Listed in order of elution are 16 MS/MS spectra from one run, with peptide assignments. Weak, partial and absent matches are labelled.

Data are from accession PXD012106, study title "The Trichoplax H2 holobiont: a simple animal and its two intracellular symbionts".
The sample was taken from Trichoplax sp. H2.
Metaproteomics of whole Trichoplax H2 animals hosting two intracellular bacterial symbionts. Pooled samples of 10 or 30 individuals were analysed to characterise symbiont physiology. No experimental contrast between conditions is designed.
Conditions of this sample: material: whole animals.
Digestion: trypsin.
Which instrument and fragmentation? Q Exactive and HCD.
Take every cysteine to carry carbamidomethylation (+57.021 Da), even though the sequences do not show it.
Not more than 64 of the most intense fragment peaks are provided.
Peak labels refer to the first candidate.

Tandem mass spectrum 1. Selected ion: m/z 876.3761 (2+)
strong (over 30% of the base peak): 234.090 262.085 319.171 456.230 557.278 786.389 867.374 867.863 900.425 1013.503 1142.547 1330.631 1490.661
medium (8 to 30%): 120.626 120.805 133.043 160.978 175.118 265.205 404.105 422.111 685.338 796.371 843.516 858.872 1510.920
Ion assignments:
  133.04 a1
  175.12 y1
  234.09 a2
  262.09 b2
  319.17 y3
  404.11 b3-H2O
  422.11 b3
  456.23 y4
  557.28 y5
  685.34 y6
  786.39 y7
  867.37 prec-H2O²⁺
  867.86 prec-NH3²⁺
  900.43 y8
  1013.50 y9
  1142.55 y10
  1330.63 y12
  1490.66 y13
Top hit: CTCSTELNTQTHGSR
Chance of being right: 99%
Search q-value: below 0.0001

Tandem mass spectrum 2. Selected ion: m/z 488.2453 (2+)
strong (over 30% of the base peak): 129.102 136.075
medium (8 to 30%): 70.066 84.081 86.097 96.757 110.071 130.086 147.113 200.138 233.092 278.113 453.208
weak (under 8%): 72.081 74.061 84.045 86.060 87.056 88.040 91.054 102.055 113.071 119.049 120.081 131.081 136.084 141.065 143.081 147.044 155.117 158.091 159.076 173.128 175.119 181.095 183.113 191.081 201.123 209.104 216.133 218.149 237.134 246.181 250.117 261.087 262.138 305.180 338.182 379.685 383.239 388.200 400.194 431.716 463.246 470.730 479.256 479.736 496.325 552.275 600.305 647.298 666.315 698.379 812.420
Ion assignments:
  72.08 immonium V
  84.08 immonium K-NH3
  86.10 immonium L/I
  87.06 immonium N
  88.04 immonium D
  110.07 immonium H
  129.10 y1-H2O
  130.09 y1-NH3
  136.08 immonium Y
  147.11 y1
  237.13 HV internal
  246.18 y2
  250.12 a2
  261.09 b2-NH3
  278.11 b2
  383.24 y3
  453.21 SDLH internal
  479.74 prec-NH3²⁺
  496.33 y4
  698.38 y6
  812.42 y7
Top hit: YNSDLHVK
Chance of being right: 90%
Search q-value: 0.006

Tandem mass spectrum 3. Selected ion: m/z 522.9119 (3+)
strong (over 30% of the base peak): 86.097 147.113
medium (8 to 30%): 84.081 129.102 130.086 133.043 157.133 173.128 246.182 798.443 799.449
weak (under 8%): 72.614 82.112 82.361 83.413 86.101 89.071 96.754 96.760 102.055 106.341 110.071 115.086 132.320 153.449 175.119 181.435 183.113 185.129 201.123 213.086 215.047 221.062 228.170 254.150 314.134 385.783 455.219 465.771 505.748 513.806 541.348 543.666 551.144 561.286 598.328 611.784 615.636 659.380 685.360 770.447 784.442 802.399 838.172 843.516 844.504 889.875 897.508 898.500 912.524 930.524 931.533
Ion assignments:
  84.08 immonium K-NH3
  86.10 immonium L/I
  110.07 immonium H
  129.10 y1-H2O
  130.09 y1-NH3
  133.04 immonium C(cam)
  147.11 y1
  157.13 a2
  185.13 b2
  213.09 PD internal
  314.13 PDT internal
  455.22 y8²⁺
  505.75 y9²⁺
  561.29 y5
  611.78 y11²⁺
Top hit: IACPDTPNHPDTTK
Chance of being right: 90%
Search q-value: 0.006
Another precursor seems to contribute: ISALRQEVK (2+, m/z 522.31): b2 201.12, y2 246.18, b5 541.35, y5 659.38, b7 798.44, b8 897.51

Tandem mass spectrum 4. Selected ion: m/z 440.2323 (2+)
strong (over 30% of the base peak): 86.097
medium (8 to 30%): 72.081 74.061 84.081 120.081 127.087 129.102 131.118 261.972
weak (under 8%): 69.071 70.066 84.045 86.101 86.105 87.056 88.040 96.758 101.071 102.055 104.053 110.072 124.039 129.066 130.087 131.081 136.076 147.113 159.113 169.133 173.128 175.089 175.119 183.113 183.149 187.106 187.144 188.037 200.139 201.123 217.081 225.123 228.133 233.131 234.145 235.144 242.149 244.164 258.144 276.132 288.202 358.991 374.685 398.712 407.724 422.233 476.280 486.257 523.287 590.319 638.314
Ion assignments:
  74.06 immonium T
  84.05 immonium Q-NH3
  84.08 immonium K-NH3
  86.10 immonium L/I
  88.04 immonium D
  101.07 immonium Q
  120.08 immonium F
  129.10 y1-H2O
  130.09 y1-NH3
  147.11 y1
  225.12 b2-NH3
  242.15 b2
  258.14 y2-NH3
  374.69 y6-H2O²⁺
  422.23 y3
  523.29 y4
  638.31 y5
Top hit: LQDTFQK
Chance of being right: 85%
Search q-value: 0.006

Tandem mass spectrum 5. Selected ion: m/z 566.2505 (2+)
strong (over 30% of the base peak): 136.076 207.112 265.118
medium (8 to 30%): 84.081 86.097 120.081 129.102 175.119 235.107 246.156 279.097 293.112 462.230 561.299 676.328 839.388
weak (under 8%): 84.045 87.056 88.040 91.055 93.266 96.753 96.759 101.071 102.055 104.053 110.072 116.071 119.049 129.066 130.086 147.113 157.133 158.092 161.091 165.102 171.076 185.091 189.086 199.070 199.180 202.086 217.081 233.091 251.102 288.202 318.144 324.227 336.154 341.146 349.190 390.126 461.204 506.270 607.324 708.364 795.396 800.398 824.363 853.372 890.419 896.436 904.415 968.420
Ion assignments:
  84.05 immonium E-H2O
  88.04 immonium D
  102.06 immonium E
  136.08 immonium Y
  158.09 y1-NH3
  175.12 y1
  189.09 SE-CO internal
  199.07 SE-H2O internal
  217.08 SE internal
  246.16 y2
  251.10 YD-CO internal
  265.12 a2
  279.10 YD internal
  293.11 b2
  462.23 y4
  561.30 y5
  676.33 y6
  839.39 y7
Top hit: YEYDVSEAR
Chance of being right: 99%
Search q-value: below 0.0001
Another precursor seems to contribute: SFTSTTPAYR (2+, m/z 565.78): b2 235.11, b3 336.15, y4 506.27, y5 607.32, y6 708.36, y7 795.40

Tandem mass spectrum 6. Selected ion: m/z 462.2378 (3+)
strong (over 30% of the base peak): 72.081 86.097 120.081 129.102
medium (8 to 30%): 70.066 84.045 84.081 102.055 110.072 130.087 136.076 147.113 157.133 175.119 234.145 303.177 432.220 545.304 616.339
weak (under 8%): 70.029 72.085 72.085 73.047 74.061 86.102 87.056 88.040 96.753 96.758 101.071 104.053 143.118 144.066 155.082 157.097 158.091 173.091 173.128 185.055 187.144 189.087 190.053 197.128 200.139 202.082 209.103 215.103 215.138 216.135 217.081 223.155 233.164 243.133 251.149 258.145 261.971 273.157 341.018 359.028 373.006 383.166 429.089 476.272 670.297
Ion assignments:
  72.08 immonium V
  84.05 immonium E-H2O
  86.10 immonium L/I
  101.07 immonium Q
  102.06 immonium E
  104.05 immonium M
  110.07 immonium H
  129.10 VG-CO internal
  157.10 VG internal
  158.09 y1-NH3
  175.12 y1
  209.10 b2
  215.14 LE-CO internal
  243.13 LE internal
  273.16 y4²⁺
  303.18 y2
  383.17 b4
  432.22 y3
  545.30 y4
  616.34 y5
  670.30 b7
Top hit: AHSSMVGVALEQR
Chance of being right: 99%
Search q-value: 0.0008

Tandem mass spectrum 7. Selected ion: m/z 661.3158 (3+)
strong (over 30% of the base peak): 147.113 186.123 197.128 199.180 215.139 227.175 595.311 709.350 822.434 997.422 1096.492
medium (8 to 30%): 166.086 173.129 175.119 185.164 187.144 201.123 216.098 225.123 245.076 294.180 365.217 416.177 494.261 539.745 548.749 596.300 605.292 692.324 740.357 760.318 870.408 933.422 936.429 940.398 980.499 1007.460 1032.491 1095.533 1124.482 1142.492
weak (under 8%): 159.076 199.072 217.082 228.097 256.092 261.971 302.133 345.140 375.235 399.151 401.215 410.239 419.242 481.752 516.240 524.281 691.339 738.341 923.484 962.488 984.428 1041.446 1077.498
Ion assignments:
  147.11 y1
  159.08 GT internal
  186.12 GK internal
  199.07 TD-H2O internal
  215.14 a2
  216.10 NT internal
  217.08 TD internal
  225.12 b2-H2O
  245.08 DE internal
  294.18 y2
  302.13 TEA internal
  345.14 NTE internal
  365.22 y3
  401.22 GKNT internal
  410.24 b4-H2O
  416.18 NTEA internal
  481.75 y9-H2O²⁺
  494.26 y4
  524.28 b5-H2O
  595.31 y5
  691.34 y6-H2O
  692.32 y6-NH3
  709.35 y6
  740.36 b7-H2O
  822.43 y7
  870.41 y16²⁺
  923.48 y8
  962.49 y9-H2O
  980.50 y9
  984.43 b9-H2O
  1041.45 b10-H2O
  1095.53 y10
  1142.49 b11-H2O
Top hit: EIGKNTDEDGTINTEAFK
Chance of being right: 99%
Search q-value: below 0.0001

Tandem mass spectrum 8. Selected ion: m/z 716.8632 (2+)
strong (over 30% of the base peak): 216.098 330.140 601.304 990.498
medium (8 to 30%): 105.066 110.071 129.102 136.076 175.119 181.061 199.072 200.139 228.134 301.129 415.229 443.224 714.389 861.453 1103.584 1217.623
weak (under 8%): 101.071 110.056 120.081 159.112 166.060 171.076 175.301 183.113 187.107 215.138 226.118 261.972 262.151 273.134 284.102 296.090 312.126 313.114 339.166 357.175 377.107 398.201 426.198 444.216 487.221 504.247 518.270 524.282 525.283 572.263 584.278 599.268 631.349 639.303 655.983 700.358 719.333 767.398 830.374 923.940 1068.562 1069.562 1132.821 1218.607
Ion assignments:
  101.07 immonium Q
  120.08 immonium F
  175.12 y1
  199.07 b2-NH3
  200.14 NI-CO internal
  216.10 b2
  228.13 NI internal
  262.15 y2
  312.13 b3-H2O
  313.11 b3-NH3
  330.14 b3
  339.17 NIE-H2O internal
  357.18 NIE internal
  415.23 a4
  426.20 b4-NH3
  443.22 b4
  487.22 y4-NH3
  504.25 y4
  572.26 b5
  584.28 y5-NH3
  601.30 y5
  714.39 y6
  719.33 b6
  861.45 y7
  990.50 y8
  1103.58 y9
  1217.62 y10
Top hit: SQNIEFIPNQSR
Chance of being right: 99%
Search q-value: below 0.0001

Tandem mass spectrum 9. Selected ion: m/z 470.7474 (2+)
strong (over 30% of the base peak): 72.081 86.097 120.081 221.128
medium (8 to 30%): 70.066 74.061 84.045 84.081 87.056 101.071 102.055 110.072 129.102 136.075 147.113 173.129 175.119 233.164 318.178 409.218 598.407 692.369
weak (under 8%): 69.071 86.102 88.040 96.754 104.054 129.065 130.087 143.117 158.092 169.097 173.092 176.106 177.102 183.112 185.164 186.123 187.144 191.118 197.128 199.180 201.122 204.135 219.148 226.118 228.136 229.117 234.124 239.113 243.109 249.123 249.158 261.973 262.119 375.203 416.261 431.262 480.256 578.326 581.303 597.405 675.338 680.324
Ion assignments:
  74.06 a1
  84.08 immonium K-NH3
  86.10 immonium L/I
  87.06 immonium N
  120.08 immonium F
  129.10 y1-H2O
  130.09 y1-NH3
  147.11 y1
  186.12 y2-H2O
  204.14 y2
  221.13 a2
  228.14 LN internal
  234.12 FN-CO internal
  249.12 b2
  262.12 FN internal
  318.18 y3
  375.20 NFL internal
  431.26 y4
  578.33 y5
  692.37 y6
Top hit: TFNFLNGK
Chance of being right: 99%
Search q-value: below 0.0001

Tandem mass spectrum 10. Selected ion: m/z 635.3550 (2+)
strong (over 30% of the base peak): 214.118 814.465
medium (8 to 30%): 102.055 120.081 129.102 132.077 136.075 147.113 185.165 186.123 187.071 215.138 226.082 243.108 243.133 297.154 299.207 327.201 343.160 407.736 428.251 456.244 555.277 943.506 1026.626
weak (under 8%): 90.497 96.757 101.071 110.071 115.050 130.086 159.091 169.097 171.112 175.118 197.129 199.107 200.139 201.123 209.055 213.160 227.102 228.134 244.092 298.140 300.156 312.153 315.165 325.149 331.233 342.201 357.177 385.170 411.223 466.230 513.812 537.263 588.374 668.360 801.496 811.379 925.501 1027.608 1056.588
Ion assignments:
  102.06 immonium E
  115.05 b2
  129.10 y1-H2O
  130.09 y1-NH3
  147.11 y1
  171.11 VA internal
  185.17 VL-CO internal
  186.12 a3
  187.07 EG internal
  199.11 EP-CO internal
  201.12 TV internal
  213.16 VL internal
  214.12 b3
  215.14 LE-CO internal
  227.10 EP internal
  243.13 LE internal
  299.21 a4
  327.20 b4
  331.23 y3
  342.20 VLE internal
  385.17 PEGT internal
  407.74 y8²⁺
  428.25 a5
  456.24 b5
  555.28 PEGTVA internal
  588.37 y6
  814.47 y8
  925.50 y9-H2O
  943.51 y9
  1056.59 y10
Top hit: GGVLEPEGTVAIK
Chance of being right: 99%
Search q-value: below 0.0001

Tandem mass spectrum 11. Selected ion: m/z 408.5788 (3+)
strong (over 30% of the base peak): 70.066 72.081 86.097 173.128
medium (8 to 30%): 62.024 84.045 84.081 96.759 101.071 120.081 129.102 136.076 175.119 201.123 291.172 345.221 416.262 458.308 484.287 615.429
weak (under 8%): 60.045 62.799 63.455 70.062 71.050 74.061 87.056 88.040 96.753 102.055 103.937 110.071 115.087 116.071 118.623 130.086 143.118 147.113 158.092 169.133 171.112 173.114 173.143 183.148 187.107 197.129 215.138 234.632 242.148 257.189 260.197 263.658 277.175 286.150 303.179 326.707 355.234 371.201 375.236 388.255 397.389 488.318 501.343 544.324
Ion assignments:
  70.07 immonium P
  72.08 immonium V
  84.05 immonium Q-NH3
  86.10 immonium L/I
  88.04 a1
  101.07 immonium Q
  158.09 y1-NH3
  169.13 PV-CO internal
  175.12 y1
  187.11 a2
  197.13 PV internal
  242.15 QL internal
  286.15 y2-NH3
  291.17 b5²⁺
  303.18 y2
  371.20 b3
  416.26 y3
  484.29 b4
  544.32 y4
Top hit: DVRLPVQLQR
Chance of being right: 99%
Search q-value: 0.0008

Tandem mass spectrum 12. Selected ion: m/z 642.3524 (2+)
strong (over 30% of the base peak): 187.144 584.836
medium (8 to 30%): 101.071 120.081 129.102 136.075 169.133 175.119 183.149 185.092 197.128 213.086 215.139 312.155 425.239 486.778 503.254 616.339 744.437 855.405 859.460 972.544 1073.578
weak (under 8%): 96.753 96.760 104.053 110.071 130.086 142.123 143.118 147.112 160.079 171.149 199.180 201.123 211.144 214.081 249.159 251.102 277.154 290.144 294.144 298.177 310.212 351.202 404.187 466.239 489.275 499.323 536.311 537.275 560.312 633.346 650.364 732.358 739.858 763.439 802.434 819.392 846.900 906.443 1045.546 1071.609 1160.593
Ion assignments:
  169.13 PV-CO internal
  175.12 y1
  185.09 a2
  197.13 PV internal
  213.09 b2
  290.14 y2
  294.14 b3-H2O
  310.21 PVL internal
  312.16 b3
  404.19 y3
  425.24 b4
  486.78 y8²⁺
  503.25 y4
  536.31 y9²⁺
  584.84 y10²⁺
  616.34 y5
  633.35 prec-H2O²⁺
  744.44 y6
  763.44 b7-H2O
  859.46 y7
  972.54 y8
  1071.61 y9
Top hit: DPVLDKLVNDR
Chance of being right: 99%
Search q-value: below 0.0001

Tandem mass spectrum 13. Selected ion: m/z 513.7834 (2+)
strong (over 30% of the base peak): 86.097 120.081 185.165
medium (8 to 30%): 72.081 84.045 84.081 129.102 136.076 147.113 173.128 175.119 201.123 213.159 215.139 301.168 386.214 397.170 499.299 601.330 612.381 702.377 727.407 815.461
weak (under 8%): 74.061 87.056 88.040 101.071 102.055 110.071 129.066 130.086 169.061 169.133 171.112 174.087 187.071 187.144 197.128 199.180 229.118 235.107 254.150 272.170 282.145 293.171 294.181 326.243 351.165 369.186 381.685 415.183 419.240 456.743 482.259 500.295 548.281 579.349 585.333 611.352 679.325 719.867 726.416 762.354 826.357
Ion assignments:
  84.05 immonium E-H2O
  86.10 immonium L/I
  87.06 immonium N
  88.04 immonium D
  102.06 a1
  169.06 b2-H2O
  175.12 y1
  187.07 b2
  282.15 b3-H2O
  369.19 y3-NH3
  386.21 y3
  397.17 b4-H2O
  415.18 b4
  499.30 y4
  612.38 y5
  727.41 y6
Top hit: EGLDIIPNR
Chance of being right: 99%
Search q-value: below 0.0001
Another precursor seems to contribute: LVITPLTDR (2+, m/z 514.31): b2 213.16, b3 326.24, y5 601.33, y6 702.38, y7 815.46

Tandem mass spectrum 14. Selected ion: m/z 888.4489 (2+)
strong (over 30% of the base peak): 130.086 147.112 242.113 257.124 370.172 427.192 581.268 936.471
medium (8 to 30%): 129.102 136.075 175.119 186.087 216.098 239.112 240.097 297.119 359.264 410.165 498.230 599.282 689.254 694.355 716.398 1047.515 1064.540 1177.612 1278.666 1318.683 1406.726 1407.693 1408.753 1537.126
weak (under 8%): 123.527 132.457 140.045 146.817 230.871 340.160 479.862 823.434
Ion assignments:
  129.10 y1-H2O
  130.09 y1-NH3
  136.08 immonium Y
  147.11 y1
  186.09 QG internal
  242.11 b2
  257.12 QQ internal
  359.26 y3
  370.17 b3
  410.17 b4-NH3
  427.19 b4
  498.23 b5
  581.27 b6-H2O
  599.28 b6
  694.36 b7-H2O
  716.40 y6
  936.47 y8
  1047.52 y9-NH3
  1064.54 y9
  1177.61 y10
  1278.67 y11
  1406.73 y13
Top hit: (+42.01)-AQQGATLQGYNNELVK
Chance of being right: 99%
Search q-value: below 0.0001

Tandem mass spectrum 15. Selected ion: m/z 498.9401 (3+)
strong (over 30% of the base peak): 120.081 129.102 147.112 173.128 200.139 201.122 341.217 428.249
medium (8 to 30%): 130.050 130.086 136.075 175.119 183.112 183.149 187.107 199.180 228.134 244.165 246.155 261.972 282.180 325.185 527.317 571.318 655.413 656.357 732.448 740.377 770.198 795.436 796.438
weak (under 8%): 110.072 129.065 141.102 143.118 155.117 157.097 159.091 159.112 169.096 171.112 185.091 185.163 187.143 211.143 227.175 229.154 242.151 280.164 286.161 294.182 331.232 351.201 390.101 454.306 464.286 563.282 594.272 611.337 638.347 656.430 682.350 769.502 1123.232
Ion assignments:
  129.10 y1-H2O
  130.09 y1-NH3
  141.10 a2
  147.11 y1
  169.10 b2
  171.11 y3²⁺
  244.17 y2
  282.18 b3
  341.22 y3
  351.20 b4-H2O
  428.25 y4
  464.29 b5-H2O
  527.32 y5
  611.34 b6
  638.35 y6-H2O
  656.36 y6
  740.38 b7
Top hit: APLSIEEVEVSPPK
Chance of being right: 99%
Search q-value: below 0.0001

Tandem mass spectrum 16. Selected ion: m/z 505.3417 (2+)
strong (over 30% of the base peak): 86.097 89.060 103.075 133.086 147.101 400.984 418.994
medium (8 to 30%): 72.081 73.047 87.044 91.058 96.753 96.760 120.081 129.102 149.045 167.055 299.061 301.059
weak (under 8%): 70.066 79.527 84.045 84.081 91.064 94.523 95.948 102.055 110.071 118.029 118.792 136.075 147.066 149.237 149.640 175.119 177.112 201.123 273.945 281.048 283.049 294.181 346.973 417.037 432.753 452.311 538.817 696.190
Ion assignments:
  70.07 immonium P
  84.08 immonium K-NH3
  86.10 immonium L/I
  129.10 y1-H2O
Top hit: KPILIALNK
Chance of being right: 60%